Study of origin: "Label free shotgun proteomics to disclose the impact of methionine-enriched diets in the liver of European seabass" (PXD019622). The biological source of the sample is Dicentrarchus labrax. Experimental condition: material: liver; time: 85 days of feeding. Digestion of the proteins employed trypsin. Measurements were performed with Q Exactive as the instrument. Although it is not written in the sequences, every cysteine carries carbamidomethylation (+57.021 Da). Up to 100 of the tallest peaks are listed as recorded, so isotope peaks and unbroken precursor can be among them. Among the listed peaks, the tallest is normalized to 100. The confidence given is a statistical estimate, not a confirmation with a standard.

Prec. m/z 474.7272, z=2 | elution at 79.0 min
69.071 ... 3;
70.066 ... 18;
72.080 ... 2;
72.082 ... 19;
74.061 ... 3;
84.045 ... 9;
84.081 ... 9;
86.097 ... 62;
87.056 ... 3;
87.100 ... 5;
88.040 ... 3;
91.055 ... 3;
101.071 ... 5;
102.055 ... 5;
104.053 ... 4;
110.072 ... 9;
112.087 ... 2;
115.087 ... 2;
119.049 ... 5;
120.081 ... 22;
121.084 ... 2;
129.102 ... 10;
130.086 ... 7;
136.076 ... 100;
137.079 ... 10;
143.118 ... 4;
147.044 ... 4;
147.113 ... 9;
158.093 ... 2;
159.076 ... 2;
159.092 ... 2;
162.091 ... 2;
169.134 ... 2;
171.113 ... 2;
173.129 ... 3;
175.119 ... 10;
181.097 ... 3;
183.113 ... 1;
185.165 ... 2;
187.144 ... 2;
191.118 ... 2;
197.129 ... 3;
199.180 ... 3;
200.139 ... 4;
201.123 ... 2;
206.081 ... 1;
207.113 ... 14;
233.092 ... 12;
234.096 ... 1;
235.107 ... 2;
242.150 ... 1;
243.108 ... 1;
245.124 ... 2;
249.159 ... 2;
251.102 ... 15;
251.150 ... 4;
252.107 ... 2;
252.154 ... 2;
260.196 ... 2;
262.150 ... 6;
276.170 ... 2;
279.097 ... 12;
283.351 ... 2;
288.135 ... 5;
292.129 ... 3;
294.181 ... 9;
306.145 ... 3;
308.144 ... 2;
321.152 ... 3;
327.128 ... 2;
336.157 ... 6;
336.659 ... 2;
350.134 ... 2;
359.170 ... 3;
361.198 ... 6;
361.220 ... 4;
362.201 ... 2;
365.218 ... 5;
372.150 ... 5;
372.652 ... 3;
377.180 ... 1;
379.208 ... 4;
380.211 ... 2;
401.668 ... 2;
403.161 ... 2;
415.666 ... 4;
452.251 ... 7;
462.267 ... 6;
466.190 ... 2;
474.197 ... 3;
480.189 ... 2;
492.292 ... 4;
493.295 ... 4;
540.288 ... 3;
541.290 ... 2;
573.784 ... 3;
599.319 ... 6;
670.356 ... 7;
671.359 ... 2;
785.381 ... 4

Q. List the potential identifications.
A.
1. YDAFSAFK	confident

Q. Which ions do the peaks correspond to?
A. 147.113: y1; 294.181: y2; 365.218: y3; 452.251: y4; 599.319: y5; 670.356: y6; 785.381: y7; 279.097: b2; 350.134: b3; 129.102: y1-H2O; 130.086: y1-NH3; 276.170: y2-H2O; 251.102: a2; 288.135: int AFS-H2O; 306.145: int AFS; 377.180: int AFSA; 84.081: imm(K-NH3); 88.040: imm(D); 120.081: imm(F); 136.076: imm(Y); 121.084: imm(F) M+1; 137.079: imm(Y) M+1; 252.107: a2 M+1; 671.359: y6 M+1

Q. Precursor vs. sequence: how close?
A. Error +1.0 ppm vs. calculated m/z 474.7267.

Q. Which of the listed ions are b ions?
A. b2 and b3.